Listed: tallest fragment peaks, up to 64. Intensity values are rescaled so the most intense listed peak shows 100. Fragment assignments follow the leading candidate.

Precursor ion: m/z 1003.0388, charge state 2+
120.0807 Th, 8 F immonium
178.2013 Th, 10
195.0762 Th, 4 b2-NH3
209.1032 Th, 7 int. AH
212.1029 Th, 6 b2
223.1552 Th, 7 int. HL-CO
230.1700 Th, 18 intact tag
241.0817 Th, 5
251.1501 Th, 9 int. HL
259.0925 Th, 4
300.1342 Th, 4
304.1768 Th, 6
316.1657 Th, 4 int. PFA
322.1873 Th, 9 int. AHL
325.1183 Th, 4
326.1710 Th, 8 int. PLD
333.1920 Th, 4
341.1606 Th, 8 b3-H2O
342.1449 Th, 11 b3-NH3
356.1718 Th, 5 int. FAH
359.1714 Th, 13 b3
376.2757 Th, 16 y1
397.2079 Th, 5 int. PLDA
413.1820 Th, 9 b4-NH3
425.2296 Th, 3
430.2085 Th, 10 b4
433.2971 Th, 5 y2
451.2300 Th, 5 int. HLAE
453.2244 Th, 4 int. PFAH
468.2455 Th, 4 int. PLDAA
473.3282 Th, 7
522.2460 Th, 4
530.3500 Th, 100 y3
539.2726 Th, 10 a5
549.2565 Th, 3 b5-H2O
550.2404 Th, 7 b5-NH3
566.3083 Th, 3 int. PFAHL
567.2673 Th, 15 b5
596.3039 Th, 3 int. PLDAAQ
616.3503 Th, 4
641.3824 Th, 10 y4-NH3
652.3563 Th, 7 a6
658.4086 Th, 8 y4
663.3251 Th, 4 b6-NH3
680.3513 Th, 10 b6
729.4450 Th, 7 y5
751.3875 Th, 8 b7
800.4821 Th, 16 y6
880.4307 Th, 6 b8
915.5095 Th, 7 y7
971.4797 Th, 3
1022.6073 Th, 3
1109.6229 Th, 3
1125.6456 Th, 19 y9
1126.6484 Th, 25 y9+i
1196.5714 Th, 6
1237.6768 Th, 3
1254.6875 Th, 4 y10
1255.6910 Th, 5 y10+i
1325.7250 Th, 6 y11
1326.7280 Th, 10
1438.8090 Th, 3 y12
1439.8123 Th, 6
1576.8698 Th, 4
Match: NPFAHLAEPLDAAQPGK(tmt) - 0.99
Mods: a TMT 6/10/11-plex tag on K17; Calculated monoisotopic mass: 2004.0632 Da; Precursor mass error: -0.1 ppm; Share of listed intensity explained: 83%; Source protein: Cytoplasmic aconitate hydratase (Aco1, P28271); Location: 3-19; Protein's organism: Mus musculus; Precursor neutral mass: 2004.063 Da

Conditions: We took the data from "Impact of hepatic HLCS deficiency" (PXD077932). Sample organism: Mus musculus. Conditions of this sample: run type: fraction series; material: liver; genotype: Hlcs floxed; time: 24 h fasted; tmt mix: eGFP-injected control and iCre-injected Hlcs liver knockout; fraction: 14. Proteins were subjected to digestion with trypsin. Recorded with HCD fragmentation (instrument: Orbitrap Fusion Lumos).